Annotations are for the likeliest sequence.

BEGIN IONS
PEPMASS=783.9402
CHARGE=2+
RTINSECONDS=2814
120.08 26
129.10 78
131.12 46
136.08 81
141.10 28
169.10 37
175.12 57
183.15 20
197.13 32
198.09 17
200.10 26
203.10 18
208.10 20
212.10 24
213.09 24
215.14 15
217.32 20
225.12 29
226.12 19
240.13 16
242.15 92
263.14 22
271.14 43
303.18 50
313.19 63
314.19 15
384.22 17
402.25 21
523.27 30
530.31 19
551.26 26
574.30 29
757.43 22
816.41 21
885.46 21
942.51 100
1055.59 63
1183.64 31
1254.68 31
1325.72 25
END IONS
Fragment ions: y(1) +R 175.12 | y(3) +GA 303.18 | y(4) +V 402.25 | y(5) +Q 530.31 | y(7) +NI 757.43 | y(9) +GQ 942.51 | y(10) +L 1055.59 | y(11) +Q 1183.64 | y(12) +A 1254.68 | y(13) +A 1325.72 | b(2) +LQ 242.15 | b(3) +A 313.19 | b(4) +A 384.22 | b(2)-NH3 225.12 | internal QA 200.10 | internal QAA 271.14
First choice: LQAAQLGQNIQVGAR
Conf.: more likely than not
Other candidates: LQAAQLGQNLQVGAR (less likely)
Leucine and isoleucine cannot be told apart here.
Precursor neutral mass: 1565.866 Da

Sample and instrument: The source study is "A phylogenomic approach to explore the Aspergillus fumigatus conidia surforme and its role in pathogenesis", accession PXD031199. Cleaved with trypsin. Note that the instrument was Q Exactive HF.